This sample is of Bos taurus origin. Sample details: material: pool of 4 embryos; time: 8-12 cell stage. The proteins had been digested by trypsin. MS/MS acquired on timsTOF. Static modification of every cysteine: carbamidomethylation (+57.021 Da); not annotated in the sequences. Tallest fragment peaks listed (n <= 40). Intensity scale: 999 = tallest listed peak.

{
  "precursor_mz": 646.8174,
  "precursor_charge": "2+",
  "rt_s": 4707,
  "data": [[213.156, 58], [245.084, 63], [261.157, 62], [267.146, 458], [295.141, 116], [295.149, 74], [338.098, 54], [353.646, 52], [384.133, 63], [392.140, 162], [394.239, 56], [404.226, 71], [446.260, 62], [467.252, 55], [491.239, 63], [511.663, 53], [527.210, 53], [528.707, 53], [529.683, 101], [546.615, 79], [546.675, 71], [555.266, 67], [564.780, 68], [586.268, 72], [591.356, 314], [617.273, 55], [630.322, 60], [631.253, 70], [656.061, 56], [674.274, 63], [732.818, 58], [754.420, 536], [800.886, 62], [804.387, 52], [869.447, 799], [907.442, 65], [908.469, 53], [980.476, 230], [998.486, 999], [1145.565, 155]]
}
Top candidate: FFEDYGLFVR
Confidence: confident
Calculated mass: 1291.6237 Da; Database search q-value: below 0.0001; Measured neutral mass: 1291.620 Da; Order not fixed by the main ion series: G6-R10
What each peak is: 998.486 [y8], 869.447 [y7], 754.420 [y6], 267.146 [a2], 591.356 [y5], 980.476 [y8-H2O], 392.140 [internal-FED], 1145.565 [y9], 295.141 [b2], 404.226 [y3-NH3], 491.239 [y8-NH3++], 261.157 [internal-LF]